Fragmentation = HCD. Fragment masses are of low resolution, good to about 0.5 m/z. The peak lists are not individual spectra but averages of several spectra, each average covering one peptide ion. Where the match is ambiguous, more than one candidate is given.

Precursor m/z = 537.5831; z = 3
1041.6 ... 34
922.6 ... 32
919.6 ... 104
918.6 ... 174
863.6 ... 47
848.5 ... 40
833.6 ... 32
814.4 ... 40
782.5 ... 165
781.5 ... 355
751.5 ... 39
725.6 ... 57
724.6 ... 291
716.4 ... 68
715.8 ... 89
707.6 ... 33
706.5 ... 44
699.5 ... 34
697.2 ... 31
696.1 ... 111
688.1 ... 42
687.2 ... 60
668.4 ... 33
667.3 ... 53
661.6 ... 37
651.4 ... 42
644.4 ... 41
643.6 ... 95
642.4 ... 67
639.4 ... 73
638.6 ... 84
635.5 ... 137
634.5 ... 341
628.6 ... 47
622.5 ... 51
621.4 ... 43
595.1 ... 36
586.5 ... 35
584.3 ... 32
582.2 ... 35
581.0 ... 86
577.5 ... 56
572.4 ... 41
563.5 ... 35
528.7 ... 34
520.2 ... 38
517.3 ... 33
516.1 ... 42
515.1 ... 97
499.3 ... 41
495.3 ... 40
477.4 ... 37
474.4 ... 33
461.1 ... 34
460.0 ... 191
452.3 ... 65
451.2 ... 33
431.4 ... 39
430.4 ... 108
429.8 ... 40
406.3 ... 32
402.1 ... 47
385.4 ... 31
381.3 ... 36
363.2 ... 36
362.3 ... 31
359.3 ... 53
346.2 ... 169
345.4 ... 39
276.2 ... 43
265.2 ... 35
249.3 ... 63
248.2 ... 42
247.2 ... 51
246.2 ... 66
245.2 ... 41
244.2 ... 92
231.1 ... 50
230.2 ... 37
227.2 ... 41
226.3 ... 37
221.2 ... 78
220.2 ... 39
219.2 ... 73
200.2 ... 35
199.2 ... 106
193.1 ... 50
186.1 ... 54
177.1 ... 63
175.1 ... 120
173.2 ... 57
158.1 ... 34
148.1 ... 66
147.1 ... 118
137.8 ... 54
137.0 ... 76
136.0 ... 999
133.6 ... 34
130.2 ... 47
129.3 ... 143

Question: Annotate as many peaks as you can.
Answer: {"y1 +R": 175.1, "y2 +A": 246.2, "y3 +L": 359.3, "y4 +A": 430.4, "y5 +F": 577.5, "y6 +G": 634.5, "y7 +F": 781.5, "y8 +H": 918.6, "y8^2": 460.0, "y10^2 +NQ": 581.0, "y11^2 +D": 638.6, "y12^2 +D": 696.1, "y13^2 +G": 724.6, "b2 +YG": 221.2, "b4 +DD": 451.2, "y4+i": 431.4, "y6+i": 635.5, "y7+i": 782.5, "y8+i": 919.6}

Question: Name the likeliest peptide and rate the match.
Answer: YGDDNQHFGFALAR
Confidence in the match: 0.99

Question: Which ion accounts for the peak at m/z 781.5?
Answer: The peak at m/z 781.5 is assigned to y7, which represents the last 7 residues (FGFALAR), charge 1+.

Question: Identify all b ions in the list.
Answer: b2 and b4.

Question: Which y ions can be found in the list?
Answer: y1, y2, y3, y4, y5, y6, y7, y8, y10, y11, y12 and y13.